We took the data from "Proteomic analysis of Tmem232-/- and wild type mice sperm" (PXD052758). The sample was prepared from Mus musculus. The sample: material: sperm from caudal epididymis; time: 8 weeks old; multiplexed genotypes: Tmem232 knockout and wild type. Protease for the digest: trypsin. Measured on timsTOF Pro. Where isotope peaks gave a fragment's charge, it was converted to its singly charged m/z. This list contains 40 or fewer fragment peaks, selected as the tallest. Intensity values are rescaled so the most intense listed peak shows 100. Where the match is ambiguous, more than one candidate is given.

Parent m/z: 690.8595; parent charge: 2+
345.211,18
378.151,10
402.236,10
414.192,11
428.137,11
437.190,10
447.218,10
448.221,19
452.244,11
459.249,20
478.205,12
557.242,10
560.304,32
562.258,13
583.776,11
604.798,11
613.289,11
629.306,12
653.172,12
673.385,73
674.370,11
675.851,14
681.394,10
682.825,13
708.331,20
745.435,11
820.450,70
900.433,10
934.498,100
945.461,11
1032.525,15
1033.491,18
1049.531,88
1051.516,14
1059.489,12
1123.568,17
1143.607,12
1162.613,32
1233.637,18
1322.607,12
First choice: FAIDNFLTNPTK (confident)
PTMs: none; Calculated mass: 1379.7085 Da; Error: -2.9 ppm; Matched intensity: 58%; Backbone bonds with an ion: 9 of 11; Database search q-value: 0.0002; Taxon: Mus musculus; Measured neutral mass: 1379.704 Da; Order not shown by the fragments: P10-K12
Annotated peaks:
ion	m/z
y8	934.498
y9	1049.531
y6	673.385
y7	820.450
y10	1162.613
y5	560.304
y4	459.249
b6	708.331
y3	345.211
y11	1233.637
b4	447.218